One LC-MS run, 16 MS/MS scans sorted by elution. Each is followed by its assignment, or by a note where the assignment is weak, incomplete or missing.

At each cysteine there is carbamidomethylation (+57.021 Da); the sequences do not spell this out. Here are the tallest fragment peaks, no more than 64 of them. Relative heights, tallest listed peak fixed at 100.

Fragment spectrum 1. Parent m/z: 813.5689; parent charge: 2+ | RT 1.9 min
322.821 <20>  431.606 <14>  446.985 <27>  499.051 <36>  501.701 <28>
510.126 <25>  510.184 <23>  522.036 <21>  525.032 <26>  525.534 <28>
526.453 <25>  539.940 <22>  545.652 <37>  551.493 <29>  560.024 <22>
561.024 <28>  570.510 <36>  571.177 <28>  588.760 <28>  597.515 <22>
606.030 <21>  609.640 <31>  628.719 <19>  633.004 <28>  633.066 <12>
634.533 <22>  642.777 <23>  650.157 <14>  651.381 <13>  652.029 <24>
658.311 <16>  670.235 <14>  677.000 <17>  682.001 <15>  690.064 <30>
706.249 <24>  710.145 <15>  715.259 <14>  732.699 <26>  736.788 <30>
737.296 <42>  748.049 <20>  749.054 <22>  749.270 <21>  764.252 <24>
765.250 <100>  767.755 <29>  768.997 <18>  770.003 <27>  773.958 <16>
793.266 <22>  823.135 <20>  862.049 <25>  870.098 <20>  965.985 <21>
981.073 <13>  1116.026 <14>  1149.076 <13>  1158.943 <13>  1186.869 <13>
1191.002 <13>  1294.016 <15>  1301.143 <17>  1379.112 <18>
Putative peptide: none found

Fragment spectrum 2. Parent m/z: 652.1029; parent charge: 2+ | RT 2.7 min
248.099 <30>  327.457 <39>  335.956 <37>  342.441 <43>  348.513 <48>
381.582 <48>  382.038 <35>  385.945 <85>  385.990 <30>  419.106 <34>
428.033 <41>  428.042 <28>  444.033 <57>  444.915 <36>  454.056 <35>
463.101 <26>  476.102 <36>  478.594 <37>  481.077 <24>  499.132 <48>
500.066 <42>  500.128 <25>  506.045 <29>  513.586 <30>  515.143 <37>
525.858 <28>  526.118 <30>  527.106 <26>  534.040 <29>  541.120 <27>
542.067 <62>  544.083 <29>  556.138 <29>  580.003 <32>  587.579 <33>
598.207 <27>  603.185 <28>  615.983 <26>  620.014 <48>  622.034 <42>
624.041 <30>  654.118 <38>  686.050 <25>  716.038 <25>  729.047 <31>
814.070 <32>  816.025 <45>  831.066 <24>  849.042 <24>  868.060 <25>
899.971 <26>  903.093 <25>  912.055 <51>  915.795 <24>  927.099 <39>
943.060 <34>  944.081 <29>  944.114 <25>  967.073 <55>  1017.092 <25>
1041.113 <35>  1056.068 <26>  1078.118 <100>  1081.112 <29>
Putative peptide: not identified

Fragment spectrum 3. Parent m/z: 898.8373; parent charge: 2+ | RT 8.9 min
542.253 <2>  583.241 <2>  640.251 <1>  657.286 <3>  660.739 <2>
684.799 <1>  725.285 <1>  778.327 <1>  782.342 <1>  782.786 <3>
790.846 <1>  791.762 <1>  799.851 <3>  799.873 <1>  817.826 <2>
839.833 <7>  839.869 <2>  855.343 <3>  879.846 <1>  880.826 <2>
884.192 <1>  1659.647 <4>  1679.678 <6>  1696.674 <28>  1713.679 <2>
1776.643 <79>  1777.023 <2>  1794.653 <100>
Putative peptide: no reliable match

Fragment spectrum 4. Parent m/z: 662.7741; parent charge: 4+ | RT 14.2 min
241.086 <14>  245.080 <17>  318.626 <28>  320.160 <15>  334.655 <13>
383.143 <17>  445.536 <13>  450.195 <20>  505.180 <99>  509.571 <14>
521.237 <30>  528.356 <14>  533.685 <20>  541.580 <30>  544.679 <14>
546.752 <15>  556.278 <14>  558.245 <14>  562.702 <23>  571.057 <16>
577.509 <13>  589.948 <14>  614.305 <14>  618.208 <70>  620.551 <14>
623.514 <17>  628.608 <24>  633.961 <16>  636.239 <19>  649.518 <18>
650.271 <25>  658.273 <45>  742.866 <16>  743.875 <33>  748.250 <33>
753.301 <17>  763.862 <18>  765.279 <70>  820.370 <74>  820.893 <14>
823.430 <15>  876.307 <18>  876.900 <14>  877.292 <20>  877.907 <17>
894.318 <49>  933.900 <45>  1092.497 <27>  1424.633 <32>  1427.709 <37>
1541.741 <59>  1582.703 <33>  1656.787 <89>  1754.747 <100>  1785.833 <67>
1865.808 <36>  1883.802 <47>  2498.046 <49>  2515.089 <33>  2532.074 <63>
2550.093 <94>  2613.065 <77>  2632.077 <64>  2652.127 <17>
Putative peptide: unidentified

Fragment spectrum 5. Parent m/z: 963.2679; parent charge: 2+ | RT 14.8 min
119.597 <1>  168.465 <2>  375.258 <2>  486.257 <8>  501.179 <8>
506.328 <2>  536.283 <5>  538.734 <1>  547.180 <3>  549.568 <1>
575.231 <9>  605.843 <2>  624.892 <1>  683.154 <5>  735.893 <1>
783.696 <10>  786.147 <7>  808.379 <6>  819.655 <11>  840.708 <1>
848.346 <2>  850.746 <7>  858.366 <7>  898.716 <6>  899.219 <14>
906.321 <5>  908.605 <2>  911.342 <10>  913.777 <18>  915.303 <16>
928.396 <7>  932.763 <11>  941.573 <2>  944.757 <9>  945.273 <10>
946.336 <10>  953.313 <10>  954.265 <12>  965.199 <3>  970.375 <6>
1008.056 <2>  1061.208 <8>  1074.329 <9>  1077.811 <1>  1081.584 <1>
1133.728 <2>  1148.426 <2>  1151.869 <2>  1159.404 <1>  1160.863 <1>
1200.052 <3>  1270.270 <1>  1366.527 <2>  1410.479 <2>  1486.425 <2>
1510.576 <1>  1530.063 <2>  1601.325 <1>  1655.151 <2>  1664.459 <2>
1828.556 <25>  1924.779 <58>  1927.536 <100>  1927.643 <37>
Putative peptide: unidentified

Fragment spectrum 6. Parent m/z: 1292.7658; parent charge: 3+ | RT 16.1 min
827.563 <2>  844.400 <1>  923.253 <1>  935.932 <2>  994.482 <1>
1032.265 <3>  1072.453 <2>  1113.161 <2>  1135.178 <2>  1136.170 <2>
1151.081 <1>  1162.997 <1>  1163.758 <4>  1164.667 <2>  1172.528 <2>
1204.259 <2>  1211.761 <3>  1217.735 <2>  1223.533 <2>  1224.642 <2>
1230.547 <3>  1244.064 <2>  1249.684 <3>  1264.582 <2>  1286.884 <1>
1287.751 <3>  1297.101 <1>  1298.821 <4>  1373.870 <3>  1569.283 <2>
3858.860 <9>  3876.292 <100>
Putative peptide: not identified

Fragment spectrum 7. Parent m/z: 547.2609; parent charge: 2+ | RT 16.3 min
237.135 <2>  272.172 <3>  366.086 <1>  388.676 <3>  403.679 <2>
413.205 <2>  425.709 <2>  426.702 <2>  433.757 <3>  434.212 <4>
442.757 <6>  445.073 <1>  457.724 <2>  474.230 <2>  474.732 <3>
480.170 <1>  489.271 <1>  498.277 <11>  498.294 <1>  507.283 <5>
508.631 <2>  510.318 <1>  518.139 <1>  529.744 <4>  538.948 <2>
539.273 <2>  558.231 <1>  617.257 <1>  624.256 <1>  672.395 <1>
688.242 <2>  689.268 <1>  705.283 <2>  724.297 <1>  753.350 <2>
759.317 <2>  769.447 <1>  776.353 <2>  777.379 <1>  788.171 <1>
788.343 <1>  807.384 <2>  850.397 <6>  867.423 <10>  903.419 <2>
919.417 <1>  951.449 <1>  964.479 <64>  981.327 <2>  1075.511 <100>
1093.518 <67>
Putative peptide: no peptide assigned

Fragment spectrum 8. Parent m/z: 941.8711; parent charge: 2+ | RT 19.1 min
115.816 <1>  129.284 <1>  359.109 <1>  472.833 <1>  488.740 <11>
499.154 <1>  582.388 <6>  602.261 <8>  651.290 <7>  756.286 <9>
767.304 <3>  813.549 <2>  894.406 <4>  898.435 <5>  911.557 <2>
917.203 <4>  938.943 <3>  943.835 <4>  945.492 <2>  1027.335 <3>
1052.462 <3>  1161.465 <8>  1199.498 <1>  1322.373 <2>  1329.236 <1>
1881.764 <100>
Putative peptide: no confident match

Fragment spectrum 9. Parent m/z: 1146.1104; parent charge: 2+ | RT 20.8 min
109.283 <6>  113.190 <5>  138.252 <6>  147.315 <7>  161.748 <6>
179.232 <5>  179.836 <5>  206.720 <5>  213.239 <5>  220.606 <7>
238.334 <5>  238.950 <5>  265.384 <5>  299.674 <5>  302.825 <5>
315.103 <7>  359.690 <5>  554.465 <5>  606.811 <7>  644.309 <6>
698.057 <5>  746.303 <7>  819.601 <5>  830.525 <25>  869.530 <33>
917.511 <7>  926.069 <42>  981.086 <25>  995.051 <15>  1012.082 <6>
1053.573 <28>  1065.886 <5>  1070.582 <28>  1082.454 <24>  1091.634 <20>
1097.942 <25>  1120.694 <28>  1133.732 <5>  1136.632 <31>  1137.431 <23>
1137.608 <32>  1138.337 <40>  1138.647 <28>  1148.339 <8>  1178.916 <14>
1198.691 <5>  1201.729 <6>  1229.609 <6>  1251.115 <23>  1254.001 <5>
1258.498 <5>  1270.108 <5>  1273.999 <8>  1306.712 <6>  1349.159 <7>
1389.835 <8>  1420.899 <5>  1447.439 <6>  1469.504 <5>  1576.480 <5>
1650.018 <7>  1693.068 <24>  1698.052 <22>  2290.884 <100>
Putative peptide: MLLGDEKQS[Phospho]IVQAKPLEIAK
Est. probability: 40%
Alternatives: none close
Labelled peaks: y8 (869.530), b9 (1082.454), parent-NH3^2 (1137.608)

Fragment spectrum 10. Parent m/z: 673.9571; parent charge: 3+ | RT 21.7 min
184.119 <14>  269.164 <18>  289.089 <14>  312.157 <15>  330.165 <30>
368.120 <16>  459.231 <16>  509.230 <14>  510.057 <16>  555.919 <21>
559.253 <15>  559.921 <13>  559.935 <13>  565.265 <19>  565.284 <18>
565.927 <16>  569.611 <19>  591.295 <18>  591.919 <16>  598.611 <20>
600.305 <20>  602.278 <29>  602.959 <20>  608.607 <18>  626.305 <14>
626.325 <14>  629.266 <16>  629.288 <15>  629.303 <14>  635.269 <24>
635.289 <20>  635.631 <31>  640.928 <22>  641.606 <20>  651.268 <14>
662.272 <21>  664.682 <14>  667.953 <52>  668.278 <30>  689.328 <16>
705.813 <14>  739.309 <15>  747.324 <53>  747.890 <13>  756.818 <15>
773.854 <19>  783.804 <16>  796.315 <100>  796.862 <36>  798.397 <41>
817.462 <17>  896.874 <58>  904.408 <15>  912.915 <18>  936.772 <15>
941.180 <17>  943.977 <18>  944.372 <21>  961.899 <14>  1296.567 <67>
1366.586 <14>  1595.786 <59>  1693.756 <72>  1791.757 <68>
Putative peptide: VETVS[Phospho]QPSES[Phospho]PKDTIDK
Est. probability: 65%
Alternatives: VETVSQPS[Phospho]ES[Phospho]PKDTIDK, 15%; VETVS[Phospho]QPS[Phospho]ESPKDTIDK, 10%
Organism: Homo sapiens
Labelled peaks (first sequence): b3-H2O (312.157), b3 (330.165), int(TVS[Phospho]) (368.120), y5 (591.295), y16^3 (640.928), parent-H2O^3 (667.953), parent-NH3^3 (668.278), y13-H3PO4^2 (747.324), y13^2 (796.315), y14-H3PO4^2 (796.862), y11 (1296.567), y15-H3PO4 (1693.756)

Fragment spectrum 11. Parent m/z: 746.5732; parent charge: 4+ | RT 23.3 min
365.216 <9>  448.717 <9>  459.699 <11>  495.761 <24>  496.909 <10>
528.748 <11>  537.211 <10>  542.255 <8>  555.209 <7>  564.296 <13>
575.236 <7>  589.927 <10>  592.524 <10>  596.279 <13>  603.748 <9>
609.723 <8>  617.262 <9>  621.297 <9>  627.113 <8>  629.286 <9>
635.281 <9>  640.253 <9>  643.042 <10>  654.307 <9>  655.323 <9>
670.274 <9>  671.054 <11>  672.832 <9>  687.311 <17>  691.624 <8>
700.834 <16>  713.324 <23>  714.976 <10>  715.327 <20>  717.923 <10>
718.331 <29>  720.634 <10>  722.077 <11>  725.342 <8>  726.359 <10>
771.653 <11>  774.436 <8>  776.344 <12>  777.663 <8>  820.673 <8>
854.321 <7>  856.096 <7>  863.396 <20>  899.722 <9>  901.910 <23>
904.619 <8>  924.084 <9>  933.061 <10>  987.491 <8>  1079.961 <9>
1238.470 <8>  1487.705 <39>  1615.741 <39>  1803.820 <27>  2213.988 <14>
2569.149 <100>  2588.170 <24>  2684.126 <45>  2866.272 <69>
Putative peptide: VAEPGAEATS[Phospho]STGEESGSEHPPAVPMHNK
Est. probability: 35%
Alternatives: VAEPGAEATSS[Phospho]TGEESGSEHPPAVPMHNK, 25%; VAEPGAEAT[Phospho]SSTGEESGSEHPPAVPMHNK, 20%; VAEPGAEATSST[Phospho]GEESGSEHPPAVPMHNK, 5%
Organism: Homo sapiens
Labelled peaks (first sequence): int(PPAV) (365.216), y9^2 (495.761), y10^2 (564.296), y18^3 (635.281), b7 (654.307), y13^2 (700.834), parent-H3PO4^4 (722.077), b8 (725.342), y17^2 (901.910), b13 (1238.470), y14 (1487.705), y26 (2684.126)

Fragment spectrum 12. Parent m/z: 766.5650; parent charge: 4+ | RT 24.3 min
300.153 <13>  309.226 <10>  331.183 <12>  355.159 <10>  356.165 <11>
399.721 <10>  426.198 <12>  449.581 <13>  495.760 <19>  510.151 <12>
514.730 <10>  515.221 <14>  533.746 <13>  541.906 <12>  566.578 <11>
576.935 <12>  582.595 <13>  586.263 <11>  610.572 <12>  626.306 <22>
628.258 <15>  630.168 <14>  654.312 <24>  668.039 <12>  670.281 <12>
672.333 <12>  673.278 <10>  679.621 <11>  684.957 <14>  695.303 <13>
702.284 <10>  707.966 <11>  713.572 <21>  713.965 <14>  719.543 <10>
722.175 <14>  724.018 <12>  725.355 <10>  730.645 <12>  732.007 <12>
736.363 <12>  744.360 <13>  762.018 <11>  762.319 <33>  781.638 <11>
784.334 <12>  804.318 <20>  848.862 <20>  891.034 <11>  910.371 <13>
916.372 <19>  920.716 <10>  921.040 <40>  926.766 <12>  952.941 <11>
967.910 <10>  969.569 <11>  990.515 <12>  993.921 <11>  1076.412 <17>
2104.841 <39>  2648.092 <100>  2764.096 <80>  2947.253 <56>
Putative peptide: VAEPGAEATSS[Phospho]TGEES[Phospho]GSEHPPAVPMHNK
Est. probability: 20%
Alternatives: VAEPGAEATS[Phospho]STGEES[Phospho]GSEHPPAVPMHNK, 20%; VAEPGAEATSST[Phospho]GEES[Phospho]GSEHPPAVPMHNK, 10%; VAEPGAEAT[Phospho]SSTGEES[Phospho]GSEHPPAVPMHNK, 10%
Labelled peaks (first sequence): b3 (300.153), int(AEPG) (355.159), int(PGAEA) (426.198), y9^2 (495.760), y5 (626.306), y17^3 (628.258), b7 (654.312), y12^2 (672.333), b8 (725.355), parent-NH3^4 (762.319), y14^2 (784.334), y15^2 (848.862), y9 (990.515), y26 (2764.096)

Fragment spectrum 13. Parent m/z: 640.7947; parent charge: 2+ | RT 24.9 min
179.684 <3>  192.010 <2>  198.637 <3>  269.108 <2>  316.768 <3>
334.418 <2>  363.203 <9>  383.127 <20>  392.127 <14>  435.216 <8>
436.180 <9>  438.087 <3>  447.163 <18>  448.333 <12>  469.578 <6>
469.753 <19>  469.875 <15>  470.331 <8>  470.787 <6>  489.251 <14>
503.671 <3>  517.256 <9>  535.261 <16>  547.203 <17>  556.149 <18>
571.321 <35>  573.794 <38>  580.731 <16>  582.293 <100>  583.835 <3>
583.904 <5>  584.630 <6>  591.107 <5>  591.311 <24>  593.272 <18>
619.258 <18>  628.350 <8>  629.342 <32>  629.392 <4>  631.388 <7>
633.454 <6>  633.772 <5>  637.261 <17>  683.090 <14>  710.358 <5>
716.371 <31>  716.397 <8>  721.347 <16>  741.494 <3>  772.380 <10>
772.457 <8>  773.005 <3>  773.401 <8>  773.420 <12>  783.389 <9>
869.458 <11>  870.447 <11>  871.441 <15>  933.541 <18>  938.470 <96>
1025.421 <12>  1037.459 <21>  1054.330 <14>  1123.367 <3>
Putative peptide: no peptide assigned

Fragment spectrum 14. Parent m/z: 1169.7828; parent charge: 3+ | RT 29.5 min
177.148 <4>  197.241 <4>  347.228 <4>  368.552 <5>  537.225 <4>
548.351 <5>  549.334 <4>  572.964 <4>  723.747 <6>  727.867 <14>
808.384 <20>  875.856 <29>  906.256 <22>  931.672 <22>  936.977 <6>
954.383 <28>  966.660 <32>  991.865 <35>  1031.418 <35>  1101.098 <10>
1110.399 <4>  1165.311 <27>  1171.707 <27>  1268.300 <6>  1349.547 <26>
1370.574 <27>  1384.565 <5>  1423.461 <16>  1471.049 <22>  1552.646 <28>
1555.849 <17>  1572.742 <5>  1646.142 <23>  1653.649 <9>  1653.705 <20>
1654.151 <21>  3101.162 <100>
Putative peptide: unknown

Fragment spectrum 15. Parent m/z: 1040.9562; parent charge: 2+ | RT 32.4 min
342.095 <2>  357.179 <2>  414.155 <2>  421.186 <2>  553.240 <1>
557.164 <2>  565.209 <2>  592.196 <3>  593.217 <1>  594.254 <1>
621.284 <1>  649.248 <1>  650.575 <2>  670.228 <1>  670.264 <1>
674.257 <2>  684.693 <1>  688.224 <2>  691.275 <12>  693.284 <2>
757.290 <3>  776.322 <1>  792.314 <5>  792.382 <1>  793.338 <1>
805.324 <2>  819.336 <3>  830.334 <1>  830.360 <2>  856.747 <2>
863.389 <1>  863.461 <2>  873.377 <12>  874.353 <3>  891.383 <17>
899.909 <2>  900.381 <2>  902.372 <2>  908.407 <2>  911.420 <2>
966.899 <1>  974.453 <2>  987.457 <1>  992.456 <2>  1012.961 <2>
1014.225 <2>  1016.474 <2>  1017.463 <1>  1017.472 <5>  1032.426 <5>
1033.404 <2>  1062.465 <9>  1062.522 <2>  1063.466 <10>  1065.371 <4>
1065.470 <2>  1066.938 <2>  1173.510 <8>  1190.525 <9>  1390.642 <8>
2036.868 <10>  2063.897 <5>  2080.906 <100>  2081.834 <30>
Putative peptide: CTNSEVTVQPS[Phospho]PYLSYR
Est. probability: 35%
Alternatives: CTNSEVTVQPSPY[Phospho]LSYR, 20%; CTNSEVTVQPSPYLSY[Phospho]R, 15%; CTNSEVTVQPSPYLS[Phospho]YR, 15%
Organism: Homo sapiens
Labelled peaks (first sequence): b5 (592.196), b6-NH3 (674.257), b6 (691.275), b7 (792.314), a8 (863.389), b8-H2O (873.377), b8-NH3 (874.353), b8 (891.383), parent-NH3^2 (1032.426), y8 (1062.465), y8+i (1063.466), y9-NH3 (1173.510), y9 (1190.525), y11 (1390.642), parent (2080.906)

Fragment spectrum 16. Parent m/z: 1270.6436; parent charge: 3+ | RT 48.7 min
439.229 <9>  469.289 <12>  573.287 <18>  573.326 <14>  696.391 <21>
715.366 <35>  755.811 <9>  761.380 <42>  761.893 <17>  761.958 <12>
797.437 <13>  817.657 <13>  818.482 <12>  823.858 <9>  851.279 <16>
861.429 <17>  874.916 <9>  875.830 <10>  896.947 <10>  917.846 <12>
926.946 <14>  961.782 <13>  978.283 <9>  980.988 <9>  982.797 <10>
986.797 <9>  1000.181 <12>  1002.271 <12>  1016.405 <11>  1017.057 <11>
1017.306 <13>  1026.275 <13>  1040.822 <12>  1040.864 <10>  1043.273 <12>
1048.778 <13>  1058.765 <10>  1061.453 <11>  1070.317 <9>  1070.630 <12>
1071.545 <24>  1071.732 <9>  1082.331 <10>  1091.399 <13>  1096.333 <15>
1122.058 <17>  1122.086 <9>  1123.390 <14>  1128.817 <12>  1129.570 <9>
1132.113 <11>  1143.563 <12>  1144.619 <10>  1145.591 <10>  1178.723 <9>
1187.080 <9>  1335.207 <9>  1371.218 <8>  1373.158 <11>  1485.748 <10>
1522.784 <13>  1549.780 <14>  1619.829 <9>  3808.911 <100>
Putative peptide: no confident match

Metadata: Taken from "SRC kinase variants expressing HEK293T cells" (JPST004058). Species: Homo sapiens. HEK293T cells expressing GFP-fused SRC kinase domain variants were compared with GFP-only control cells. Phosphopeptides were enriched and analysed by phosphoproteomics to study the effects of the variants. Experimental condition: strain: HEK293T; material: cell lysate; extract: TiO2 phosphopeptide enrichment. Proteolysis was carried out with trypsin.